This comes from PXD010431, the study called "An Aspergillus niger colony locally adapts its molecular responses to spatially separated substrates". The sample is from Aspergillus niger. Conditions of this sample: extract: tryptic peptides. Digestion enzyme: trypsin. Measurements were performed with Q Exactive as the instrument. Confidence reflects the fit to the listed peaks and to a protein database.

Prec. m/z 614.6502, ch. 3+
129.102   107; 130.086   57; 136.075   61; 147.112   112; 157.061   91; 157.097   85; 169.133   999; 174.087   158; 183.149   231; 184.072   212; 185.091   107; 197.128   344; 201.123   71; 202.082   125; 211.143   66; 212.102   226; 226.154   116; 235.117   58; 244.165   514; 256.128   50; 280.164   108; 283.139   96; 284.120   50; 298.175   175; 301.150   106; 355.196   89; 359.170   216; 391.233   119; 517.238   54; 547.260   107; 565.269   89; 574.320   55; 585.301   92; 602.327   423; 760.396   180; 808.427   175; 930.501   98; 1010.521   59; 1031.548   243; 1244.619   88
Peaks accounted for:
* 129.102 = y1-18
* 130.086 = y1-17
* 147.112 = y1
* 174.087 = a2
* 184.072 = b2-18
* 202.082 = b2
* 226.154 = y2-18
* 244.165 = y2
* 280.164 = int(SPI-18)
* 283.139 = b3-18
* 284.120 = b3-17
* 298.175 = int(SPI)
* 301.150 = b3
* 565.269 = int(PHSGSV)
* 574.320 = y6
* 808.427 = y8
* 1010.521 = y10
* 1244.619 = y12
Leading candidate: NSVSPISFTTPHSGSVPK (probable, 90%)
Chemical formula: C81H128N22O27; Mass error: -1.7 ppm; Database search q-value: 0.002; Order not shown by the fragments: N1-S2, S4-I6, S7-F8, P11-H12, S13-V16